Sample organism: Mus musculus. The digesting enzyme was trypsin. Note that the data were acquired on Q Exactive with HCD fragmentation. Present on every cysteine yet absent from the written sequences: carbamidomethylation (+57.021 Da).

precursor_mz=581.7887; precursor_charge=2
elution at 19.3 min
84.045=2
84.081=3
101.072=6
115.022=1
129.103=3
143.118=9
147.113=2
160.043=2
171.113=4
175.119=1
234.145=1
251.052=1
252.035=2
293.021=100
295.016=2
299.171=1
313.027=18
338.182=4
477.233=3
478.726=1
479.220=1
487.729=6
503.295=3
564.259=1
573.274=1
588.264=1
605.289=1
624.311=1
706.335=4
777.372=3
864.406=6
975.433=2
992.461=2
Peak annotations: 84.045 [immonium Q-NH3], 84.081 [immonium K-NH3], 101.072 [immonium Q], 129.103 [y1-H2O], 143.118 [a2], 147.113 [y1], 171.113 [b2], 234.145 [y2], 299.171 [b3], 477.233 [y4], 487.729 [y9-H2O(2+)], 573.274 [p-NH3(2+)], 588.264 [y5-NH3], 605.289 [y5], 706.335 [y6], 777.372 [y7], 864.406 [y8], 975.433 [y9-NH3], 992.461 [y9]
Peptide call: AVQSATQDQSK [99%]
Chemical formula: C46H79N15O20; Calculated mass: 1161.5626 Da; Bonds covered: 8 of 10; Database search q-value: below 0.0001; Precursor neutral mass: 1161.563 Da; Order taken from the database: A1-V2, D8-Q9